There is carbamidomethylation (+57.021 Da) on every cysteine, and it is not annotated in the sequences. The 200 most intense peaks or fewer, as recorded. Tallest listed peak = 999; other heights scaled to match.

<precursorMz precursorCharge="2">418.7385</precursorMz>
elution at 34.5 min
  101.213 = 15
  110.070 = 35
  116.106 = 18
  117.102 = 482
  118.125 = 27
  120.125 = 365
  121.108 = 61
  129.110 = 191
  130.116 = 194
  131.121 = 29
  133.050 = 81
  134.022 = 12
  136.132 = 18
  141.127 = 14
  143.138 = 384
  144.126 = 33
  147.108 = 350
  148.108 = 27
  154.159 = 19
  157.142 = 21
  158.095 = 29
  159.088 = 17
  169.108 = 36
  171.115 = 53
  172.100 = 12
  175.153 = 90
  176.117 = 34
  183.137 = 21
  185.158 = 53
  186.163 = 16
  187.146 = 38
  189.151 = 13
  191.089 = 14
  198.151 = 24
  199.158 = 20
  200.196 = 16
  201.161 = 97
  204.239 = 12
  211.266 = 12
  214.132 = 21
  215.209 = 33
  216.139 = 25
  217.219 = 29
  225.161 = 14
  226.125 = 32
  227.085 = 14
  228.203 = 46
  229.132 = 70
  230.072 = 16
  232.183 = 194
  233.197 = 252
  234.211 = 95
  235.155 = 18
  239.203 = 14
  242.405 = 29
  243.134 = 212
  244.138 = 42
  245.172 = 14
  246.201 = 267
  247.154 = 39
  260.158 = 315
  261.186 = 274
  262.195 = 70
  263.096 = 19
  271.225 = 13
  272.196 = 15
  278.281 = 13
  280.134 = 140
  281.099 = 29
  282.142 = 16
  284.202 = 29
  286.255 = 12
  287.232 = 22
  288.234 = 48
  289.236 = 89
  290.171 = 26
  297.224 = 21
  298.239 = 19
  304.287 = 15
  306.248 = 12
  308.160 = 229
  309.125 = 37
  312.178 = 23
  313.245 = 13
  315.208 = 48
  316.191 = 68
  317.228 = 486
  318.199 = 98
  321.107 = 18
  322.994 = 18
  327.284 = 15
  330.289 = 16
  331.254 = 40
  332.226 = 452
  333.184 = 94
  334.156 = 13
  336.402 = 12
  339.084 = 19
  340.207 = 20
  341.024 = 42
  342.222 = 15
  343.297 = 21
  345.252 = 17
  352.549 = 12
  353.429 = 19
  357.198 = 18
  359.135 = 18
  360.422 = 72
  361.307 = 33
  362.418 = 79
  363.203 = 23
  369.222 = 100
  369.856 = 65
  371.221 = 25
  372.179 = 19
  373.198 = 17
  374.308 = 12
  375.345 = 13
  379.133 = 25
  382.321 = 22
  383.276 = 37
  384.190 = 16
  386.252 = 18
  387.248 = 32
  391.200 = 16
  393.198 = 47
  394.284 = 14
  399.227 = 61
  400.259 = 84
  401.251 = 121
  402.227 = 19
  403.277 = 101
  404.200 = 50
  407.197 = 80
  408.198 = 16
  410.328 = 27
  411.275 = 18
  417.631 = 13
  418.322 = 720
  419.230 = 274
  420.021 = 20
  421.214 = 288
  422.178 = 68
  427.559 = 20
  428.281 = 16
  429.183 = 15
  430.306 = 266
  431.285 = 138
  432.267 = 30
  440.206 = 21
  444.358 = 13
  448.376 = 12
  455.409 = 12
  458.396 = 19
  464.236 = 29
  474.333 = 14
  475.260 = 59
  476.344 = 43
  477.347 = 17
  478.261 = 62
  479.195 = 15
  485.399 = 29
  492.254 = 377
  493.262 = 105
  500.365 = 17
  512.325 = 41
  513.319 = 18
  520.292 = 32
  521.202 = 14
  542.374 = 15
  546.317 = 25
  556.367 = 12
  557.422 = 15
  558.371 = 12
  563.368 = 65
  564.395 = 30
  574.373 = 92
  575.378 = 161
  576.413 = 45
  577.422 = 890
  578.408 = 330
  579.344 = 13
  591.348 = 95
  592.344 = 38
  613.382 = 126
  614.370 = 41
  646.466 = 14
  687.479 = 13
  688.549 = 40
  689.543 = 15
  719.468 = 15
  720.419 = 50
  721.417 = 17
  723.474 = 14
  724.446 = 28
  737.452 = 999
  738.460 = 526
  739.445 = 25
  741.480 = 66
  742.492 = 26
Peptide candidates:
#1 VCFIAVK, low, 60%
Measured neutral mass: 835.462 Da
Fragment ions: y4+ (430.306)

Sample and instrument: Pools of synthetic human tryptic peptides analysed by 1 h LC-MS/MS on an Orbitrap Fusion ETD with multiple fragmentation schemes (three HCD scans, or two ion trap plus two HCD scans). Recorded for this sample: run type: standard. The fragments were produced by HCD. These are synthetic peptides, not a digest.